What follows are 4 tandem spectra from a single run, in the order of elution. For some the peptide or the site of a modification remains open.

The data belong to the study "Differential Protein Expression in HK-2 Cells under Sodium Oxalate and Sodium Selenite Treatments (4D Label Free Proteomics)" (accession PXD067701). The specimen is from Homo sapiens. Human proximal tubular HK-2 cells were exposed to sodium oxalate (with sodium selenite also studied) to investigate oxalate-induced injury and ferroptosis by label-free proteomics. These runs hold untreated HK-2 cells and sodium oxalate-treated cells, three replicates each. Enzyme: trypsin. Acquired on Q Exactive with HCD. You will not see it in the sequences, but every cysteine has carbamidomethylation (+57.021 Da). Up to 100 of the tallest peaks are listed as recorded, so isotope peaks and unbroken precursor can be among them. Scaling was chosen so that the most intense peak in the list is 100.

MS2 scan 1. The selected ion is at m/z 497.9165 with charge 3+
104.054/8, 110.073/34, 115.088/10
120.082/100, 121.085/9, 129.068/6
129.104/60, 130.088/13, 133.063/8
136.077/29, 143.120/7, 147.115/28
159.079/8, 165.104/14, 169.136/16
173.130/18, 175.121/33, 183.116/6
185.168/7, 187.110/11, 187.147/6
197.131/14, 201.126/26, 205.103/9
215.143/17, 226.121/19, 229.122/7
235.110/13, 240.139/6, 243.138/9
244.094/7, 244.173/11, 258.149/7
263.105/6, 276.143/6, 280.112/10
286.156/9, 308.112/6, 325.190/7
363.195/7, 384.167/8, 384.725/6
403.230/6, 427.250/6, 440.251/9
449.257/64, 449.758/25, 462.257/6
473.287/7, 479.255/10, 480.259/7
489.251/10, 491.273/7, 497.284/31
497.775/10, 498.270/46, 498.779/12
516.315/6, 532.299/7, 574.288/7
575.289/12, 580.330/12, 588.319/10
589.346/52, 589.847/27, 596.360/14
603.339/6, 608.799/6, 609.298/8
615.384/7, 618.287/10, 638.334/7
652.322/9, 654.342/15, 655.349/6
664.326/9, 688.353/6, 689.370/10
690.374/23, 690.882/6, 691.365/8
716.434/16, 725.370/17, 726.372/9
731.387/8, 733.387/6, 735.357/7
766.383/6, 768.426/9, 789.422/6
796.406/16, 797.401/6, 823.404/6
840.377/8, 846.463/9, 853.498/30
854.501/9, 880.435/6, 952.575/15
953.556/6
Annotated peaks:
y1 +R: 175.121
y4 +QAV: 473.287
y5 +D: 588.319
y6 +H: 725.370
y6 2+: 363.195
y7 +A: 796.406
y10 2+ +CFL: 608.799
y11-NH3 2+: 664.326
Imm-H: 110.073
Imm-F: 120.082
Imm-F isotope: 121.085
y10 2+ isotope: 609.298
y6 isotope: 726.372
Putative IDs:
#1 FQCFLAHDQAVR	0.85
Calculated monoisotopic mass: 1490.7089 Da | Error: +12.6 ppm | Share of listed intensity explained: 19% | Protein: General transcription factor 3C polypeptide 2 (GTF3C2, Q8WUA4) | Protein positions: 606-617

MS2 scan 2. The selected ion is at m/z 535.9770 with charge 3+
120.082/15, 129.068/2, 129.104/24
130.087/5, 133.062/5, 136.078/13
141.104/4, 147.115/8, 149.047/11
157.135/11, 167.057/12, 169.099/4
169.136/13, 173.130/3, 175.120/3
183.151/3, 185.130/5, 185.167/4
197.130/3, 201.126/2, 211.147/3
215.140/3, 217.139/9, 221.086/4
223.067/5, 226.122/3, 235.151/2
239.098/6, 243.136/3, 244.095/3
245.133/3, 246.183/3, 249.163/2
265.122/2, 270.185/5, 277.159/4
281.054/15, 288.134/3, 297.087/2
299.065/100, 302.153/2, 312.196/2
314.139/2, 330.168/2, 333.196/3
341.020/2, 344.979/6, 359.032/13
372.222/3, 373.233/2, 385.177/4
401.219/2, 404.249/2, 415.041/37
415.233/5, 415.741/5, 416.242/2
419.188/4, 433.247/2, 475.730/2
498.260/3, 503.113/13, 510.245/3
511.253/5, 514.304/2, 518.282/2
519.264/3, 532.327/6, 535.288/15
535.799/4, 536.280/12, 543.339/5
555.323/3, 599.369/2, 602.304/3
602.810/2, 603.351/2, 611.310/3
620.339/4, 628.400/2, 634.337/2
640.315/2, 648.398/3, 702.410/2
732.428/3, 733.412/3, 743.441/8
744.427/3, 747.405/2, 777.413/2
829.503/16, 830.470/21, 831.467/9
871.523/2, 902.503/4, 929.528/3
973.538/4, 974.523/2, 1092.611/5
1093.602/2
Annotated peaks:
y1 +K: 147.115
y3 +KE: 404.249
y5 +TD: 620.339
y6 +L: 733.412
y7 +P: 830.470
y7 2+: 415.741
y8 +V: 929.528
y9 +Y: 1092.611
y10 2+ +I: 603.351
b2 +LM: 245.133
b3 +G: 302.153
b4 +V: 401.219
b5 +I: 514.304
y1-H2O: 129.104
y1-NH3: 130.087
y5-H2O: 602.304
a2: 217.139
Imm-Y: 136.078
y7 2+ isotope: 416.242
y7 isotope: 831.467
Putative IDs:
#1 LMGVIYVPLTDKEK	0.95
Calculated monoisotopic mass: 1604.8848 Da | Error: +15.2 ppm | Share of listed intensity explained: 21% | Protein: Protein-L-isoaspartate(D-aspartate) O-methyltransferase (PCMT1, P22061) | Protein positions: 208-221

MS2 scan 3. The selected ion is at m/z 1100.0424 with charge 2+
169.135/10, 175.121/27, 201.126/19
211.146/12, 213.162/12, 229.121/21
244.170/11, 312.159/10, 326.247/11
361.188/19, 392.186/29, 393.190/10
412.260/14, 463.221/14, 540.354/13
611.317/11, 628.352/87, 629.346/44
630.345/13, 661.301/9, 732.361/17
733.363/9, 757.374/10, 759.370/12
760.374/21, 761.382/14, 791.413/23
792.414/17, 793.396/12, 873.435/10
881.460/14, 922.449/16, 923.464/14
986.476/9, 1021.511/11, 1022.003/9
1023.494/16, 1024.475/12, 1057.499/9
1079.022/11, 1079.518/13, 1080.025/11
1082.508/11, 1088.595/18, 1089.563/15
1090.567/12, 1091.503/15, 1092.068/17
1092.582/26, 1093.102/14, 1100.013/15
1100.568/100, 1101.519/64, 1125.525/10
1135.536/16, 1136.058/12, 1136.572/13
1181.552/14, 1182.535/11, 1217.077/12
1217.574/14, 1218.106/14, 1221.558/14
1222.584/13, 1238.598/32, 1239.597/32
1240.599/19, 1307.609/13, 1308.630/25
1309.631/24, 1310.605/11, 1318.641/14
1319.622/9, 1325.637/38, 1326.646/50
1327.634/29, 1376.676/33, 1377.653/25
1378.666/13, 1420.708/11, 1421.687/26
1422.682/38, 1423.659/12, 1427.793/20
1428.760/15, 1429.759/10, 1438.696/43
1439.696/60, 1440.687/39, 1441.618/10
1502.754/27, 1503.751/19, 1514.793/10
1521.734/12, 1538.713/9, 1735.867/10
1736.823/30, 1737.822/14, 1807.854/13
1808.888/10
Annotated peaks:
y1 +R: 175.121
y3 +AD: 361.188
y6 +PGI: 628.352
y7 +Y: 791.413
y12: 1222.584
y14 +LS: 1422.682
y15 +V: 1521.734
y17 +NT: 1736.823
y18 +A: 1807.854
b2 +DL: 229.121
b3 +Y: 392.186
b4 +A: 463.221
y6-NH3: 611.317
b6-NH3: 661.301
b7-H2O: 759.370
b7-NH3: 760.374
b8-NH3: 873.435
a2: 201.126
p-NH3 2+: 1091.503
b3 isotope: 393.190
b7-NH3 isotope: 761.382
y7 isotope: 792.414
y17 isotope: 1737.822
Putative IDs:
#1 DLYANTVLSGGST[Dehydrated]M[Oxidation]YPGIADR	0.50
#2 DLYANTVLSGGS[Dehydrated]TM[Oxidation]YPGIADR	0.35
Localization is not certain.
Protein: Beta-actin-like protein 2 (ACTBL2, Q562R1) | Protein positions: 293-313

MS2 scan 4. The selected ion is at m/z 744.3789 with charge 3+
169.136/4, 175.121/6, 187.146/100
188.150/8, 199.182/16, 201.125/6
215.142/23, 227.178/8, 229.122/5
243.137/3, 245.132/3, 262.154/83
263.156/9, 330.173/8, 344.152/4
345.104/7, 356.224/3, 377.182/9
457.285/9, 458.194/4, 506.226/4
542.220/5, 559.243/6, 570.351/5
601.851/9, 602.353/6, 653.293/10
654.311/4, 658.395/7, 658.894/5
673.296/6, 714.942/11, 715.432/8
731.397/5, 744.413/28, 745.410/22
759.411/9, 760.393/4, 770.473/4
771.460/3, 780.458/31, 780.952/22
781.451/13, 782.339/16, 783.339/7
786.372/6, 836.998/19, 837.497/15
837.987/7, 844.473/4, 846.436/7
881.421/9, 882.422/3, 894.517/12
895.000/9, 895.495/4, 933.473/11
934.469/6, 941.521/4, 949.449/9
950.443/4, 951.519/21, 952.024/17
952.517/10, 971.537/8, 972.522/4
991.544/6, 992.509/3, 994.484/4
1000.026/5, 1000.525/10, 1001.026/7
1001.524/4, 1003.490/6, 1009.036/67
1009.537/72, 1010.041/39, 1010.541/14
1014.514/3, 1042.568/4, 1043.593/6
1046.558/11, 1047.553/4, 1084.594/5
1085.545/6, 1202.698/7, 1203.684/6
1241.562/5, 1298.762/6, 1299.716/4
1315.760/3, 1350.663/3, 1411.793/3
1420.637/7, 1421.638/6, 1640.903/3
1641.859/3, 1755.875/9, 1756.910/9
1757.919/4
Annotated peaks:
y1 +R: 175.121
y2 +S: 262.154
y3 +D: 377.182
y4 +E: 506.226
y5 +F: 653.293
y6 +E: 782.339
b2 +LL: 227.178
b3 +E: 356.224
a2: 199.182
y2 isotope: 263.156
y6 isotope: 783.339
Putative IDs:
#1 LLEVDLKN[Deamidated]GYGFVEFEDSR	0.90
Calculated monoisotopic mass: 2230.0794 Da | Error: +15.9 ppm | Share of listed intensity explained: 15% | Protein: Serine/arginine-rich splicing factor 6 (SRSF6, Q13247) | Protein positions: 28-46